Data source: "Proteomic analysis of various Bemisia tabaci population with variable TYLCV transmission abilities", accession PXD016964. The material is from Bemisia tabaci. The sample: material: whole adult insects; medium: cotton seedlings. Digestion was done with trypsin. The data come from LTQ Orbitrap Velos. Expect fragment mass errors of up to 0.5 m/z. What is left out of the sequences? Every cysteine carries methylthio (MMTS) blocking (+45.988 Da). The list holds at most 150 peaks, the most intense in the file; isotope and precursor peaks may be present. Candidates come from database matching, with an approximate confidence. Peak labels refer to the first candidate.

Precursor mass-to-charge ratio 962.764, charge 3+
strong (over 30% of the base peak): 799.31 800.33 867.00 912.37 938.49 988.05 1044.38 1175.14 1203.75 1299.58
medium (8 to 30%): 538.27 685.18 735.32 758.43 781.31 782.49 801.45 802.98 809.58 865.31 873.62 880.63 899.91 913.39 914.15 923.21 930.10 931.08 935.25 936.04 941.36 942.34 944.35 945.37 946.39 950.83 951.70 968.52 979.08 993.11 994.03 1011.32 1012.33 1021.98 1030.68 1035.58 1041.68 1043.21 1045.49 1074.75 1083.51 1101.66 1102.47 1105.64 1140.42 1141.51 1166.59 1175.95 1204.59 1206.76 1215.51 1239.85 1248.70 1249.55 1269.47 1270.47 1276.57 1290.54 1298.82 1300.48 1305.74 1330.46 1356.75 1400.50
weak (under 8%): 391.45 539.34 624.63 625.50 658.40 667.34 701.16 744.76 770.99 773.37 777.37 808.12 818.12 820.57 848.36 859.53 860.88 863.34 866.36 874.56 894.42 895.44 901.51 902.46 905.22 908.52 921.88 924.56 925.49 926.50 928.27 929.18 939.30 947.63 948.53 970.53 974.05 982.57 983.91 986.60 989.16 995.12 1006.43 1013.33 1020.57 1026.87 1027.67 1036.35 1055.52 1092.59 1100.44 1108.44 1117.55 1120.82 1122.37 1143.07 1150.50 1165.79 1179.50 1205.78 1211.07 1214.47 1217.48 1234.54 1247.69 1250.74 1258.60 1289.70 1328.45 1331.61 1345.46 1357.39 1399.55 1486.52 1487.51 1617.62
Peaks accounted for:
m/z 538.27: y4
m/z 539.34: y4 13C
m/z 685.18: y5
m/z 781.31: y6-H2O
m/z 799.31: y6
m/z 800.33: y6 13C
m/z 809.58: b14++
m/z 902.46: y15++
m/z 912.37: y7
m/z 913.39: y7 13C
m/z 938.49: b16++
m/z 968.52: b8
m/z 979.08: b17-H2O++
m/z 988.05: b17++
m/z 1011.32: y8
m/z 1012.33: y8 13C
m/z 1035.58: b18-H2O++
m/z 1044.38: b18++
m/z 1083.51: b9
m/z 1101.66: b19++
m/z 1140.42: y9
m/z 1141.51: y9 13C
m/z 1175.14: b20++
m/z 1214.47: b10
m/z 1215.51: y21++
m/z 1248.70: b21++
m/z 1269.47: y10
m/z 1270.47: y10 13C
m/z 1328.45: b11
m/z 1356.75: b23++
m/z 1399.55: b12
m/z 1400.50: y11
m/z 1486.52: b13
m/z 1487.51: y12
m/z 1617.62: b14
Proposed peptide: FYFGDKPLDMNASMEEVINM[+15.9949]FTDR (prob. 99%)
PTMs: oxidation on M20
Molecular formula: C127H188N30O41S3
Explained intensity: 41%
Protein: Carboxylic ester hydrolase (BEMITA_LOCUS12738, A0A9P0ALL6)
Position in protein: 383-406
Protein's organism: Bemisia tabaci
Observed mass: 2885.270 Da
Stretches of unproven order: F1-F3, G4-L8, T22-D23